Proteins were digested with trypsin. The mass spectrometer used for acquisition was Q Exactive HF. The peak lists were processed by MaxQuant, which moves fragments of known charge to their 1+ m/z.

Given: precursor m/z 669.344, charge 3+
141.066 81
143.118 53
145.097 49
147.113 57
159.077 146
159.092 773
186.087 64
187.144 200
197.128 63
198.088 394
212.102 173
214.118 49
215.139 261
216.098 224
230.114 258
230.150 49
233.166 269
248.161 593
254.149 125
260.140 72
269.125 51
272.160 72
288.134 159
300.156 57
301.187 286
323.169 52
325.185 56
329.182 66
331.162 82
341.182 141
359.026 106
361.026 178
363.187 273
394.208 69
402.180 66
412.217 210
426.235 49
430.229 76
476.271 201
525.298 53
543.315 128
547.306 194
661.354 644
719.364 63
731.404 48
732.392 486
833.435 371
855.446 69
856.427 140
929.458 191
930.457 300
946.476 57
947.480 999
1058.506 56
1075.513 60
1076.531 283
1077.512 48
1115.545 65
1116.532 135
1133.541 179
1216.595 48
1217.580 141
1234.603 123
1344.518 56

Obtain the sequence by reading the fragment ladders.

Precursor m/z 669.344 at 3+ works out to 2005.010 Da neutral mass.

y ions: C-terminus first, starting mass water plus a proton (19.018):
y1 147.113: +128.095 = K
y2 248.161: +101.048 = T
y3 363.187: +115.026 = D
y4 476.271: +113.084 = L/I
y5 547.306: +71.035 = A
y6 661.354: +114.048 = N
y7 732.392: +71.038 = A
y8 833.435: +101.043 = T
y9 947.480: +114.045 = N
y11 1234.603: +287.123 = a gap consistent with M + R, or T + W
MH+ - last y ion: 771.41 = a gap of unknown composition

Start at 1.007 (a proton) and follow the b series from the N-terminus:
b2 159.077: +158.070 = a gap consistent with A + S, or G + T
b3 216.098: +57.021 = G
b4 329.182: +113.084 = L/I
b5 430.229: +101.047 = T
b6 543.315: +113.086 = L/I

From b 543.315, y 1234.603 and the neutral mass: 229.11 = a gap consistent with Q + T

Result: <gap 158.070>GLTL<gap 229.11><gap 287.123>NTANALDTK, incomplete where a mass is shown. I and L are not distinguished.

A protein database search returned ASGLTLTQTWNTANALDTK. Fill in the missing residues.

The gap of 158.070 is AS, calculated 158.069.
The gap of 229.11 is TQ, calculated 229.106.
The gap of 287.123 is TW, calculated 287.127.
The whole peptide comes to 2005.012 Da, against 2005.010 measured.

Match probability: 99%
Ions assigned: b_2-H2O = 141.066; y_1 = 147.113; b_2 = 159.077; imm W = 159.092; int(AN) = 186.087; int(LT-CO) = 187.144; int(LT-H2O) = 197.128; b_3-H2O = 198.088; int(TQ-H2O) = 212.102; int(LT) = 215.139; b_3 = 216.098; int(TQ) = 230.114; y_2-H2O = 230.150; y_2 = 248.161; int(GLT-H2O) = 254.149; int(TW-CO) = 260.140; int(GLT) = 272.160; int(TW) = 288.134; int(ALD) = 300.156; a_4 = 301.187; b_4 = 329.182; int(TQT) = 331.162; y_3 = 363.187; int(TWN) = 402.180; b_5-H2O = 412.217; b_5 = 430.229; y_4 = 476.271; b_6-H2O = 525.298; b_6 = 543.315; y_5 = 547.306; y_6 = 661.354; y_7 = 732.392; y_8 = 833.435; y_9-NH3 = 930.457; y_9 = 947.480; y_10-H2O = 1115.545; y_10-NH3 = 1116.532; y_11-H2O = 1216.595; y_11-NH3 = 1217.580; y_11 = 1234.603